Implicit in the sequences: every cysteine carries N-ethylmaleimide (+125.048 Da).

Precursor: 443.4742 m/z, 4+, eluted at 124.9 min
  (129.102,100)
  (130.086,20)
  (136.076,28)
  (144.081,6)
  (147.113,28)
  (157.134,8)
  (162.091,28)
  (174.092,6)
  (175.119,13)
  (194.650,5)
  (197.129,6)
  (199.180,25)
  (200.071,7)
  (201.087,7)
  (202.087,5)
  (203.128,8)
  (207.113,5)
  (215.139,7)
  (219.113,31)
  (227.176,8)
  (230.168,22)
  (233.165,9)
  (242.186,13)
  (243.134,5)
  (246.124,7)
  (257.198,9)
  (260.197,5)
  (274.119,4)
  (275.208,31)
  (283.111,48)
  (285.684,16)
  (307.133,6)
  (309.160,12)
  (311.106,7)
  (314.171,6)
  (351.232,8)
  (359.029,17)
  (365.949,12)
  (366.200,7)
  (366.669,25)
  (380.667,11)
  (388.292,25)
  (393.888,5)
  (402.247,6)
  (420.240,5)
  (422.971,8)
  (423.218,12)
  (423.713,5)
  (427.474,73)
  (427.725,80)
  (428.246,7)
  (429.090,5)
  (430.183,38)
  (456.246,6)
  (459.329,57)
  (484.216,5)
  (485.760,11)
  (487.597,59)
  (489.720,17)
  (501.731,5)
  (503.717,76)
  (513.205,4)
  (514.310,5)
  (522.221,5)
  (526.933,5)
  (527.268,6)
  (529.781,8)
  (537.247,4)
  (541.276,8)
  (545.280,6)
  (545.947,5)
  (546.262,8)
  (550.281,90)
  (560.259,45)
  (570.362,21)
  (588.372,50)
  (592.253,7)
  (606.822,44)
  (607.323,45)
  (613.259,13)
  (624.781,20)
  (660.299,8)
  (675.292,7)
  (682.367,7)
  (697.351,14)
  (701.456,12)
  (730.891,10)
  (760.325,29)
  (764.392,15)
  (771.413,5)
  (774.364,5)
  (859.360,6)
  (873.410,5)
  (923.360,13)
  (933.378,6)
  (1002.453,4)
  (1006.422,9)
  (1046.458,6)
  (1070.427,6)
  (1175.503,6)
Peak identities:
y1: 147.113
y2: 275.208
y3: 388.292
y3++: 194.650
y4: 459.329
y4++: 230.168
y5: 588.372
y6: 701.456
y6++: 351.232
y11++: 682.367
y12++: 730.891
y12+++: 487.597
y12++++: 365.949
b2: 311.106
b7: 923.360
b8: 1070.427
b9++: 592.253
y1-H2O: 129.102
y1-NH3: 130.086
y2-H2O: 257.198
y5-H2O: 570.362
y5-H2O++: 285.684
b7-CH4SO: 859.360
b8-CH4SO: 1006.422
a2: 283.111
p-CH4SO++++: 427.474
int(LEA): 314.171
int(PDRD): 484.216
int(PDRDE): 613.259
int(PDRDEF): 760.325
immonium Y: 136.076
y12++++ isotope: 366.200
p-CH4SO++++ isotope: 427.725
Peptide: M[Oxidation]YPDRDEFLEALKK
How sure: 99%
Runners-up: n/a
Formula: C79H123N19O25S | Calculated monoisotopic mass: 1769.8658 Da | Cleavages seen: 9 of 13 | Species: Drosophila melanogaster | Observed mass: 1769.868 Da | Order taken from the database: M1-Y2, D4-E7

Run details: The sample under study is from Drosophila melanogaster. Recorded for this sample: strain: S2R+; material: cells; genotype: control knockdown (lacZ dsRNA). The digest was prepared with trypsin. The spectra come from Q Exactive Plus, and fragmentation was by HCD.